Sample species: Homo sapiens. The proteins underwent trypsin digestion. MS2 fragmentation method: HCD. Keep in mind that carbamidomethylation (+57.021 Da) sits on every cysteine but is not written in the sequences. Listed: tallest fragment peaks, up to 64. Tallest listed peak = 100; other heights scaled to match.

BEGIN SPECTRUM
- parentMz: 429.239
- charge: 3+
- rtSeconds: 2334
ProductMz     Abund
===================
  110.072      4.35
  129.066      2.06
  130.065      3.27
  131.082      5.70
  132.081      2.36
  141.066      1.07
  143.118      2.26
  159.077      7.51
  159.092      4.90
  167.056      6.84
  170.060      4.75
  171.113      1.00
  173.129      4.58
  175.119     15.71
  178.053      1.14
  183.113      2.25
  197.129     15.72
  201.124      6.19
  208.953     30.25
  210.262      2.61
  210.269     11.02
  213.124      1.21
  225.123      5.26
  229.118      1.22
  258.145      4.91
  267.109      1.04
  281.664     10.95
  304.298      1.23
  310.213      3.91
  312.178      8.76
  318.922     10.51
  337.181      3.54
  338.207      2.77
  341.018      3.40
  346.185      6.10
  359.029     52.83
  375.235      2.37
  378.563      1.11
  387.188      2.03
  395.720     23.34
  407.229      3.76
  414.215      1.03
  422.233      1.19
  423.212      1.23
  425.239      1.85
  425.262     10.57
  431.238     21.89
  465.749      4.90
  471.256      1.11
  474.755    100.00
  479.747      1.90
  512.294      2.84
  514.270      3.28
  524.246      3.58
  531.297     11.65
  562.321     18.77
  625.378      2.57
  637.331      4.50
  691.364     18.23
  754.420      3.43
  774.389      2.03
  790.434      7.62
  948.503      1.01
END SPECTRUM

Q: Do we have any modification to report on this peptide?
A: Yes, it carries cyclisation to pyroglutamate on the N-terminus.

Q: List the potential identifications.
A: (-17.03)-QLISAVEHLHR - 99%

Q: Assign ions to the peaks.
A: 474.76 = y(8)^2+ | 395.72 = y(6)^2+ | 431.24 = y(7)^2+ | 562.32 = y(4) | 691.36 = y(5) | 197.13 = a(2) | 175.12 = y(1) | 531.30 = y(9)^2+ | 281.66 = y(4)^2+ | 425.26 = y(3) | 312.18 = y(2) | 790.43 = y(6) | 159.08 = int(SA) | 201.12 = int(IS) | 346.19 = y(5)^2+ | 131.08 = int(SA-28) | 225.12 = b(2) | 258.15 = int(SAV) | 465.75 = y(8)-18^2+ | 173.13 = int(IS-28) | 110.07 = imm(H) | 310.21 = a(3) | 407.23 = b(4)-18 | 337.18 = y(5)-18^2+ | 338.21 = b(3) | 143.12 = int(AV-28) | 183.11 = int(IS-18) | 387.19 = int(SAVE) | 425.24 = b(4) | 229.12 = int(VE) | 422.23 = y(7)-18^2+ | 141.07 = int(SA-18) | 267.11 = int(EH) | 948.50 = y(8) | 171.11 = int(AV)

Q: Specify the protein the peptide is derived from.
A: Hormonally up-regulated neu tumor-associated kinase (HUNK, P57058), residues 169 to 179.

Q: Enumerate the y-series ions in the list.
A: y1, y2, y3, y4, y5, y6, y7, y8 and y9.

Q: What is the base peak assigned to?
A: m/z 474.755 is y(8)^2+: the last 8 residues (SAVEHLHR), charge 2+.

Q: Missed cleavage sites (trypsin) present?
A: Zero.